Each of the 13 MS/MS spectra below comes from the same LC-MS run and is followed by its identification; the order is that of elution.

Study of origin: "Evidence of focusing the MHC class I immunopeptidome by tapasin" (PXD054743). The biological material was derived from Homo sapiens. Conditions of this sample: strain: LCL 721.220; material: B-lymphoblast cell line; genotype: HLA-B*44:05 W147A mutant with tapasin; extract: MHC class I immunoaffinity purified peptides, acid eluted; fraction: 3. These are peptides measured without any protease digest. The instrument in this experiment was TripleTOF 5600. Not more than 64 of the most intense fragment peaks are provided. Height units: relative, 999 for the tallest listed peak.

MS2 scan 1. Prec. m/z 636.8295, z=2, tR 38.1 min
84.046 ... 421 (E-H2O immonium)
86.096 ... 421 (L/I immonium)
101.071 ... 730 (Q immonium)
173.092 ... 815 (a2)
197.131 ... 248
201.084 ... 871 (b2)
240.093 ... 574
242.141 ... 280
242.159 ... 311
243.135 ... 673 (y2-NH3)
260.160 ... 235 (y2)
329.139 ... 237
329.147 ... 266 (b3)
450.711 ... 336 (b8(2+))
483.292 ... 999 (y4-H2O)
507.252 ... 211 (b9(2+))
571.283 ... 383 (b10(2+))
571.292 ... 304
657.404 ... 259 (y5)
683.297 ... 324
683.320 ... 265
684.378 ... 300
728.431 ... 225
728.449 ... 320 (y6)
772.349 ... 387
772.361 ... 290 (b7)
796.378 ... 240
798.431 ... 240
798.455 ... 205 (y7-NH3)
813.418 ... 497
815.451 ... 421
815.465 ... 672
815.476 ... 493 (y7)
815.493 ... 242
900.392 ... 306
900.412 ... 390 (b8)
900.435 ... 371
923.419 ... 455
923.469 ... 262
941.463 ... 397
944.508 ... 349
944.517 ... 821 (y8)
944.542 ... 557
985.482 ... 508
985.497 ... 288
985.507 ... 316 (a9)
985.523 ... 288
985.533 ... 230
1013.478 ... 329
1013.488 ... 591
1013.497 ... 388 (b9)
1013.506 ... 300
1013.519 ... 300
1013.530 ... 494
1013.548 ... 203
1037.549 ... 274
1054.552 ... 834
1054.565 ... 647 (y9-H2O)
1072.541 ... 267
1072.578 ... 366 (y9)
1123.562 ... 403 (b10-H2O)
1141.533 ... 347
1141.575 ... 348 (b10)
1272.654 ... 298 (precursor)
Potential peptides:
  AEQESARQLQL [almost certain]
Chemical formula: C52H89N17O20
Calculated monoisotopic mass: 1271.6470 Da
From protein: Plectin (PLEC, Q15149)
Observed mass: 1271.644 Da

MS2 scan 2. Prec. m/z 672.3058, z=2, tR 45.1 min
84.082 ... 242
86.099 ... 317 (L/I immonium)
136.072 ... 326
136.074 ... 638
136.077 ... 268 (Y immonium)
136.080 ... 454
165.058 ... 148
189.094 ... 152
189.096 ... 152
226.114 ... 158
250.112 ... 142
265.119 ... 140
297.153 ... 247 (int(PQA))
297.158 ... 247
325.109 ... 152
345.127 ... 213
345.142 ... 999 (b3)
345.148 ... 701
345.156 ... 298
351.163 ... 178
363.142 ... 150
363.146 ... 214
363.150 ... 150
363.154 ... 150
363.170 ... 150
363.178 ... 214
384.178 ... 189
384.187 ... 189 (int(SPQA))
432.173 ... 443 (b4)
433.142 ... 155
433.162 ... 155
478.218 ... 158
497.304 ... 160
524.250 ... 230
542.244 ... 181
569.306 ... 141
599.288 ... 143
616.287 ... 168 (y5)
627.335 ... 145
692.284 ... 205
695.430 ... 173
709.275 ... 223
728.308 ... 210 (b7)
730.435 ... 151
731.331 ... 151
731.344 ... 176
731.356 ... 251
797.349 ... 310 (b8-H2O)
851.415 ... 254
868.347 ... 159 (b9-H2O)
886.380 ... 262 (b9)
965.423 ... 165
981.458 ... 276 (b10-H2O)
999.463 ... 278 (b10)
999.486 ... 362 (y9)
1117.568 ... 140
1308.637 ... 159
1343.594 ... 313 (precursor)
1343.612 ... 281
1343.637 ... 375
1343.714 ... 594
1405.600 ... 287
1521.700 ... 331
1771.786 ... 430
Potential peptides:
  SEQSPQASALYY [highly likely]
Chemical formula: C59H86N14O22
Calculated monoisotopic mass: 1342.6041 Da
From protein: Fanconi anemia group D2 protein (FANCD2, Q9BXW9)
Observed mass: 1342.597 Da

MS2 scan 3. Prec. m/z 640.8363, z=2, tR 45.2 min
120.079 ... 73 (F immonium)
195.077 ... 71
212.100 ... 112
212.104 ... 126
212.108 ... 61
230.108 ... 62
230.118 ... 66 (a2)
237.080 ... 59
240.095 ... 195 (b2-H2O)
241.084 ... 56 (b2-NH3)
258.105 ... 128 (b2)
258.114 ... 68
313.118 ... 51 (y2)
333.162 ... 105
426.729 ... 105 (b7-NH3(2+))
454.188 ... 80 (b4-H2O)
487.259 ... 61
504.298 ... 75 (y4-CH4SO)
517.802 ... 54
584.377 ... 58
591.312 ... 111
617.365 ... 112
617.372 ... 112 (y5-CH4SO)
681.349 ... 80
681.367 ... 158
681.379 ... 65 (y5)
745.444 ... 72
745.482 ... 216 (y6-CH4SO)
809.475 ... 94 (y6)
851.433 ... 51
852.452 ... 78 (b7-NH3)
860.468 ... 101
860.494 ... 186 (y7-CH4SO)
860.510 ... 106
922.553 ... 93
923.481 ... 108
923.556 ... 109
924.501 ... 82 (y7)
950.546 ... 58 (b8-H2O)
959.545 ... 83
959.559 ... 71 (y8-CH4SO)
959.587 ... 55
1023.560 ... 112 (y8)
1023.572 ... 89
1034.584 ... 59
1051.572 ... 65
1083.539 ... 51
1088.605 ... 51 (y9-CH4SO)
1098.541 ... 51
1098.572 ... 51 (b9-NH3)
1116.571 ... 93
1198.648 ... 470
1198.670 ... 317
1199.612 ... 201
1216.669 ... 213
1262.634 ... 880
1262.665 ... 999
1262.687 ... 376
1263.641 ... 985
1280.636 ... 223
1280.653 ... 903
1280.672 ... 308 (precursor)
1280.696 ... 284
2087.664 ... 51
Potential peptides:
  QEVDKLRVM[Oxidation]F [highly likely]
Chemical formula: C56H93N15O17S
Calculated monoisotopic mass: 1279.6595 Da
From protein: Sperm-associated antigen 5 (SPAG5, Q96R06)
Observed mass: 1279.658 Da

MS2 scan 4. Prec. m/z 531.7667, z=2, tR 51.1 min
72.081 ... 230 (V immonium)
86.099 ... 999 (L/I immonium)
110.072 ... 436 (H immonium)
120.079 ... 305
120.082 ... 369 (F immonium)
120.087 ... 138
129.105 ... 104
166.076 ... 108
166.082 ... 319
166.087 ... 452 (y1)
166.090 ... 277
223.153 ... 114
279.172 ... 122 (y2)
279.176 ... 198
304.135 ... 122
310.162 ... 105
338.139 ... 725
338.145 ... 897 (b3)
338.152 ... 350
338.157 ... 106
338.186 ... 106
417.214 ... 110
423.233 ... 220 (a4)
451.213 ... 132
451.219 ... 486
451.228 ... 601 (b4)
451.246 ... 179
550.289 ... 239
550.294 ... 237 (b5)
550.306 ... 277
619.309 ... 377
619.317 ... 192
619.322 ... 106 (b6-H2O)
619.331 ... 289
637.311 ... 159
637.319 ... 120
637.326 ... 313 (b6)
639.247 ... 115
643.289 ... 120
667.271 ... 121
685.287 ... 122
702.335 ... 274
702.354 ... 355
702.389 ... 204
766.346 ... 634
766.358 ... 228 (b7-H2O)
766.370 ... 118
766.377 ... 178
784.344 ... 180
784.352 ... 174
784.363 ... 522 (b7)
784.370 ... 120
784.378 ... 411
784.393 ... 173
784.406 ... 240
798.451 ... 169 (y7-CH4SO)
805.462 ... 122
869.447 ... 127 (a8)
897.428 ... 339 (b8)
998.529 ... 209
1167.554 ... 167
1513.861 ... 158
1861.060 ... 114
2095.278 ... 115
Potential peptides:
  AEHIVSM[Oxidation]LF [almost certain]
Chemical formula: C48H75N11O14S
Calculated monoisotopic mass: 1061.5216 Da
From protein: Ubiquitin carboxyl-terminal hydrolase 34 (USP34, Q70CQ2)
Observed mass: 1061.519 Da

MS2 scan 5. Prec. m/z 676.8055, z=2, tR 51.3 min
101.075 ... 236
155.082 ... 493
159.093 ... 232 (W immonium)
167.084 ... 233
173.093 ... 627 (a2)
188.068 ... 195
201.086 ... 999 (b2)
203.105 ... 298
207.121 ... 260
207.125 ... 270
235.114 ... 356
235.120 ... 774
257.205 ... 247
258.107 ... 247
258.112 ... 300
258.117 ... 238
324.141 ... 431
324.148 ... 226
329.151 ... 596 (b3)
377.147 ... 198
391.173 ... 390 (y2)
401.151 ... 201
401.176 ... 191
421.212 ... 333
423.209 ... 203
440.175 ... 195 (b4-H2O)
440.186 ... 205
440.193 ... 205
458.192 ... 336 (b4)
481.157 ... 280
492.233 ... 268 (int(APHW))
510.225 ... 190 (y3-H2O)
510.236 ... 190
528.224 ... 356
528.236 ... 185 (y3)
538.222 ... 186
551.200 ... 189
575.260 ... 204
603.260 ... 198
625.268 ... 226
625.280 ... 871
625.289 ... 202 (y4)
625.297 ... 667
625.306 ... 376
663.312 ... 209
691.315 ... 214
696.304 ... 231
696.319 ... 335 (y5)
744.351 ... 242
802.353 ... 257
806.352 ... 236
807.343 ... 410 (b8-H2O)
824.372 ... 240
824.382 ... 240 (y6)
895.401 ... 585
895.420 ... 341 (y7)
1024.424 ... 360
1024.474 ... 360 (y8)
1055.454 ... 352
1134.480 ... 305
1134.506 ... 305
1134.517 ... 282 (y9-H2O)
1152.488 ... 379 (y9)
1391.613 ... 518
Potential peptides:
  AEQEAQAPHWW [almost certain]
Chemical formula: C62H81N17O18
Calculated monoisotopic mass: 1351.5945 Da
From protein: Large ribosomal subunit protein mL38 (MRPL38, Q96DV4)
Observed mass: 1351.596 Da

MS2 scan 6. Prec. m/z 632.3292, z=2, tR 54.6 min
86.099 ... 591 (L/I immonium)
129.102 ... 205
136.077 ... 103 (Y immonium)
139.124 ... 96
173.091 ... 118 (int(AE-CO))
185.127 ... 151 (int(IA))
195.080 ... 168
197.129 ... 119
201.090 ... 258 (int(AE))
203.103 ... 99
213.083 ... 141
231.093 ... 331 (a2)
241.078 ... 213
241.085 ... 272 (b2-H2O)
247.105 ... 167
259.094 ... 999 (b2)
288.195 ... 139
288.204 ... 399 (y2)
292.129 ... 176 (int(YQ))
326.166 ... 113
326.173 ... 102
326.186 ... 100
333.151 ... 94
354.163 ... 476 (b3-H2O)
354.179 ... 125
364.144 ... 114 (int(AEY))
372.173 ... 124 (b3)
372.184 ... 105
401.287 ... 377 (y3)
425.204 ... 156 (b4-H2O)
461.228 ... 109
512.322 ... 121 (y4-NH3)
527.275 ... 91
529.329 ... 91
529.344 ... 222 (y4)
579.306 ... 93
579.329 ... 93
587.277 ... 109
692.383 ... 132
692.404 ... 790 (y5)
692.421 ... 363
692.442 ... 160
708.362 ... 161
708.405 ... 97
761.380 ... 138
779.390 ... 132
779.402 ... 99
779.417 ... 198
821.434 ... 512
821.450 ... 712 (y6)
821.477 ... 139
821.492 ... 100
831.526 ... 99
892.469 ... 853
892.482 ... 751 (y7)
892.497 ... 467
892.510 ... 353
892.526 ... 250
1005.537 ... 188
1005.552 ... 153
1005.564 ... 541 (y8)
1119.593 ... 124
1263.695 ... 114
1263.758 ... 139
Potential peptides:
  EEIAEYQLRL [almost certain]
Chemical formula: C56H90N14O19
Calculated monoisotopic mass: 1262.6507 Da
From protein: Centromere protein F (CENPF, P49454)
Observed mass: 1262.644 Da

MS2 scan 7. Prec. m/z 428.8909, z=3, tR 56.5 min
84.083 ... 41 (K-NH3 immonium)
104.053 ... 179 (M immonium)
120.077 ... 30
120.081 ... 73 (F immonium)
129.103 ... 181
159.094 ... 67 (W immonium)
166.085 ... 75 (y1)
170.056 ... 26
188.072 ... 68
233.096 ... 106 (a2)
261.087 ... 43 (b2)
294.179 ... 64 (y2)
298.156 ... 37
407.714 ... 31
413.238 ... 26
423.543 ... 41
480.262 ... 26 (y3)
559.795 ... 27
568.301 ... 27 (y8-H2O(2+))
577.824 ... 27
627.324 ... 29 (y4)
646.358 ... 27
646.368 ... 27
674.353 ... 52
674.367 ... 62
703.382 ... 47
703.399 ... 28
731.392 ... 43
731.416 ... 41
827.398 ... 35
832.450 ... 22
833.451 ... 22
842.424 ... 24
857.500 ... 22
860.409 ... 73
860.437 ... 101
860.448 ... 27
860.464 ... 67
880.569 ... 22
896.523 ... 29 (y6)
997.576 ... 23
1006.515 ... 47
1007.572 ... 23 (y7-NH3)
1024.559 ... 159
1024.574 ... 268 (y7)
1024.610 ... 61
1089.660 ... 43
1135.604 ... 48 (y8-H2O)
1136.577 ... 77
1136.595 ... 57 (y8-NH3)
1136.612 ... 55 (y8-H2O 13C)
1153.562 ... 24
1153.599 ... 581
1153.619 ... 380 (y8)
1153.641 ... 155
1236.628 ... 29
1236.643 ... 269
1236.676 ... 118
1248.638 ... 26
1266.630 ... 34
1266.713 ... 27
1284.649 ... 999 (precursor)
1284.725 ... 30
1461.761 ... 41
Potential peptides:
  MEQRLFWKF [almost certain]
Chemical formula: C62H89N15O13S
Calculated monoisotopic mass: 1283.6485 Da
From protein: Protein JTB (JTB, O76095)
Observed mass: 1283.651 Da

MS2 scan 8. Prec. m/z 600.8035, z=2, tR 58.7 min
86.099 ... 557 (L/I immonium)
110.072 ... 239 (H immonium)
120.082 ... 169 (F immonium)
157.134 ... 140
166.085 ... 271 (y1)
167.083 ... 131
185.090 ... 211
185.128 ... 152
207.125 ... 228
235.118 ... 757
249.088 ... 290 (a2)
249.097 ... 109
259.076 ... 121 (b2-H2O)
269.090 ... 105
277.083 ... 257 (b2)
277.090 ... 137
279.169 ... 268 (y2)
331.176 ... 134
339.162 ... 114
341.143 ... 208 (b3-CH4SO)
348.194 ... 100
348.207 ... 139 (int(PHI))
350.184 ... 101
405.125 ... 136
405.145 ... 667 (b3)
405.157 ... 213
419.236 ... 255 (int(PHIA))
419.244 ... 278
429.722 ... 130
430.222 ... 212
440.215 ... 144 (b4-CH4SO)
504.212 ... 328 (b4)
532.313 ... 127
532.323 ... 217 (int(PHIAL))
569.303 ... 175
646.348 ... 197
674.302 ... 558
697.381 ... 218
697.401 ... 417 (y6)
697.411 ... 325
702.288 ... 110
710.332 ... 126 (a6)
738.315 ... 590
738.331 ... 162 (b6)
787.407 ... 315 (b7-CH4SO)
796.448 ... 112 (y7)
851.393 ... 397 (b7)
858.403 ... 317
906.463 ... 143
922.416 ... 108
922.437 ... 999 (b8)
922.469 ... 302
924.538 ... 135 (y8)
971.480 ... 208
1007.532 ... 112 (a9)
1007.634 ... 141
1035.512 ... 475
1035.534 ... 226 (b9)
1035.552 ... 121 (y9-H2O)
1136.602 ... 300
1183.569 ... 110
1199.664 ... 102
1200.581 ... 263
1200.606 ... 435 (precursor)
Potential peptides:
  M[Oxidation]EQVPHIALF [almost certain]
Chemical formula: C55H85N13O15S
Calculated monoisotopic mass: 1199.6009 Da
From protein: Serine/threonine-protein phosphatase 4 regulatory subunit 1 (PPP4R1, Q8TF05)
Observed mass: 1199.592 Da

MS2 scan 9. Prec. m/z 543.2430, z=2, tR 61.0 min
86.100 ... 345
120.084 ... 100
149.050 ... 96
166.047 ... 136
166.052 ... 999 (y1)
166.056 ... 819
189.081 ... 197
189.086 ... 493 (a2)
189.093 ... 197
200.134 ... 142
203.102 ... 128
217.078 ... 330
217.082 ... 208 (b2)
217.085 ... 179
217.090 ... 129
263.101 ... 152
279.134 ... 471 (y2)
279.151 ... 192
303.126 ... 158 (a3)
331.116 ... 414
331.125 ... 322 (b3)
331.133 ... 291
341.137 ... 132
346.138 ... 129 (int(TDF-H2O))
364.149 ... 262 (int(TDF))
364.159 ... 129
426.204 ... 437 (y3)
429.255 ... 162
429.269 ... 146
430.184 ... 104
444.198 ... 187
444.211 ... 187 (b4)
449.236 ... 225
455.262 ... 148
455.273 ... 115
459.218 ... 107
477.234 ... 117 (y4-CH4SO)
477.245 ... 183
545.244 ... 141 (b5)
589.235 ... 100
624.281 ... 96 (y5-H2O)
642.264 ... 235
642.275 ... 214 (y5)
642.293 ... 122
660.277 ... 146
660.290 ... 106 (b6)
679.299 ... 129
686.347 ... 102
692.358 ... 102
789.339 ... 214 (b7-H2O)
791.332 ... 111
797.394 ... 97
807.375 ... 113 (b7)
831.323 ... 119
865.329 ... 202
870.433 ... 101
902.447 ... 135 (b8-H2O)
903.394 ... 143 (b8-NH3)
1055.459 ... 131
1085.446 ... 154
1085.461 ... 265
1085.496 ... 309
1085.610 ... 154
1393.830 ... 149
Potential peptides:
  SENLTDFLM[Oxidation] [almost certain]
Chemical formula: C46H72N10O18S
Calculated monoisotopic mass: 1084.4747 Da
From protein: Mediator of RNA polymerase II transcription subunit 18 (MED18, Q9BUE0)
Observed mass: 1084.471 Da

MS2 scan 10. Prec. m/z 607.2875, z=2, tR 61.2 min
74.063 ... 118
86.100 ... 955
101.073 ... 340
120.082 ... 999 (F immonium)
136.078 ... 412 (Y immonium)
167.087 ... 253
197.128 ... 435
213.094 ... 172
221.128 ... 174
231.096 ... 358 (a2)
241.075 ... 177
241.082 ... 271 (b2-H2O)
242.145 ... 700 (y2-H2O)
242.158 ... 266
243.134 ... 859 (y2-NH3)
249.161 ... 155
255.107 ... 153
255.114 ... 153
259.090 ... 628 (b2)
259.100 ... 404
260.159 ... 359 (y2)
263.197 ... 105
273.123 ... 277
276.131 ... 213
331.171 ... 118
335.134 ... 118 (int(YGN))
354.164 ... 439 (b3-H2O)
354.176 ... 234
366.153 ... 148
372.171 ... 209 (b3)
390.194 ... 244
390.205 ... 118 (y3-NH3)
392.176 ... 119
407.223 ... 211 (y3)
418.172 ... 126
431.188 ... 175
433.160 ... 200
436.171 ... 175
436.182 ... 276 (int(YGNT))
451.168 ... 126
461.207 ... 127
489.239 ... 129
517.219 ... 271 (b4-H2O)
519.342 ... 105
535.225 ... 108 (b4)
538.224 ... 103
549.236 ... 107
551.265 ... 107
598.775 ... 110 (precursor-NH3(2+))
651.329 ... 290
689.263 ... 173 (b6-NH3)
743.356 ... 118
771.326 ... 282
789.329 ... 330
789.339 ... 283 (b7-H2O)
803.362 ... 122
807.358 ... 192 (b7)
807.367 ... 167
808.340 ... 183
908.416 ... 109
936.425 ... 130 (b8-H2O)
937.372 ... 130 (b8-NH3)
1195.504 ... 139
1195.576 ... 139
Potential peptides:
  EELYGNTFQL [almost certain]
Chemical formula: C55H80N12O19
Calculated monoisotopic mass: 1212.5663 Da
From protein: Pumilio homolog 3 (PUM3, Q15397)
Observed mass: 1212.560 Da

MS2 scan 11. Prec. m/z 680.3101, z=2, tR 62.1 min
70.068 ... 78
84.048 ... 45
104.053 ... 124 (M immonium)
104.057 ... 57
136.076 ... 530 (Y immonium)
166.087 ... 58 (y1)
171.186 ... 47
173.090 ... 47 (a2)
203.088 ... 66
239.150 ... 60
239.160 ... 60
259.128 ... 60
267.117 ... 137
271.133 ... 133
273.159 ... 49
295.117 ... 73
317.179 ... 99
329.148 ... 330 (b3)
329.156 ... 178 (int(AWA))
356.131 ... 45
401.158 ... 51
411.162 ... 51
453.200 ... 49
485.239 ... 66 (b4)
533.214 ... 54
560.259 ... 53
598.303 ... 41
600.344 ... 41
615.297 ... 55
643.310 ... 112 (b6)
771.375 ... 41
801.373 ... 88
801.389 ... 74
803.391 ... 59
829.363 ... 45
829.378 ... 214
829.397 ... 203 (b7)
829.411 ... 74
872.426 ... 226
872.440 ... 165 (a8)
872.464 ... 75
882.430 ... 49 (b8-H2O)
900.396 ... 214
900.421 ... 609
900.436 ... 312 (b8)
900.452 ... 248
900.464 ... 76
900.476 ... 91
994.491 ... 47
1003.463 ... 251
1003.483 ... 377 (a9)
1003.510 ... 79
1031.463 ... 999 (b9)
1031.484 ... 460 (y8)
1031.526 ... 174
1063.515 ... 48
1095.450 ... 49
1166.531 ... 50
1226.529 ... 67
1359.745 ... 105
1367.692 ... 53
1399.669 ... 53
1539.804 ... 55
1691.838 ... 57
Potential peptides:
  AEQRSAWAMYF [almost certain]
Chemical formula: C62H86N16O17S
Calculated monoisotopic mass: 1358.6078 Da
From protein: Large subunit GTPase 1 homolog (LSG1, Q9H089)
Observed mass: 1358.606 Da

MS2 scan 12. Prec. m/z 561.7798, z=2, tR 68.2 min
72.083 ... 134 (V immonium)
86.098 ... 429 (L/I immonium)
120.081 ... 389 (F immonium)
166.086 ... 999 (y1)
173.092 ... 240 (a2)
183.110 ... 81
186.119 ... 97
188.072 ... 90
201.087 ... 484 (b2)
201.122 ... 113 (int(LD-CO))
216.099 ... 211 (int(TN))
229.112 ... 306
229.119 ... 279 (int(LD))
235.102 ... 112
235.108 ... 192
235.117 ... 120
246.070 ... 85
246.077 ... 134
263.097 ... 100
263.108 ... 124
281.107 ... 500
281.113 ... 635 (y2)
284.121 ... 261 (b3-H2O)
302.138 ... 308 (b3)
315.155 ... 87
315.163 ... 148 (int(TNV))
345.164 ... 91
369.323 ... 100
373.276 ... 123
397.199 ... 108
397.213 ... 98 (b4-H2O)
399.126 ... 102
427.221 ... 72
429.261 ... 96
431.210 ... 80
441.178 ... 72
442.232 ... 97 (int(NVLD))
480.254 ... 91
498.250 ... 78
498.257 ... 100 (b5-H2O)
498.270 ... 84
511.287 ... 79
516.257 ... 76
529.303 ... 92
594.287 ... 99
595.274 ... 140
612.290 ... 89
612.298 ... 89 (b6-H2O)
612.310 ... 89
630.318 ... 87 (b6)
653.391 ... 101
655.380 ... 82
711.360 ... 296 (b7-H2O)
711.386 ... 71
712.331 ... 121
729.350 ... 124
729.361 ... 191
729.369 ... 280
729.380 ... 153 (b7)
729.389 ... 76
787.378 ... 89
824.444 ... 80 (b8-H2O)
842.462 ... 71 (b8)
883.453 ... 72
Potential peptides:
  AETLTNVLDF [highly likely]
Chemical formula: C50H79N11O18
Calculated monoisotopic mass: 1121.5605 Da
From protein: Disco-interacting protein 2 homolog A (DIP2A, Q14689)
Observed mass: 1121.545 Da

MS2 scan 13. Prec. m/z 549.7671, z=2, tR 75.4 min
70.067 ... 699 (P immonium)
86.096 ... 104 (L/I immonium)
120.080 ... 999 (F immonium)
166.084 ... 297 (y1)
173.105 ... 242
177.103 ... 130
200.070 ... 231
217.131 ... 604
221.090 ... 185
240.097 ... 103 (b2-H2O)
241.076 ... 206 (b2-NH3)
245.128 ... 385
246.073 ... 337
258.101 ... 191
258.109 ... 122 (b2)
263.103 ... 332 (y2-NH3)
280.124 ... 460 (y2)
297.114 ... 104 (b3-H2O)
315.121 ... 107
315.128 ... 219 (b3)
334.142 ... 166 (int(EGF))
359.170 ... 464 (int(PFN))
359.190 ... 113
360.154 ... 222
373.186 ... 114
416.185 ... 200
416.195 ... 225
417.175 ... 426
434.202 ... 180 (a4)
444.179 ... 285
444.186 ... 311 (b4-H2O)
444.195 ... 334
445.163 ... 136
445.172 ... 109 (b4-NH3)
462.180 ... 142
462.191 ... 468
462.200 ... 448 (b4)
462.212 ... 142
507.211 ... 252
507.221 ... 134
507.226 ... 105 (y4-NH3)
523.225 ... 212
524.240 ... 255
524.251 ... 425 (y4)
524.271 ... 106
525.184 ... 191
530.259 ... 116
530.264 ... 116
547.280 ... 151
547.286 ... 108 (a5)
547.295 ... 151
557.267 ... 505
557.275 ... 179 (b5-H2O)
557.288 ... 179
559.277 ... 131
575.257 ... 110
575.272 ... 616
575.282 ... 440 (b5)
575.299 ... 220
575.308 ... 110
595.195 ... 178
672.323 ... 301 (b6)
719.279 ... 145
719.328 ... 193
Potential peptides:
  QEGFIPFNF [almost certain]
Chemical formula: C54H71N11O14
Calculated monoisotopic mass: 1097.5182 Da
From protein: Tyrosine-protein kinase Lck (LCK, P06239)
Observed mass: 1097.520 Da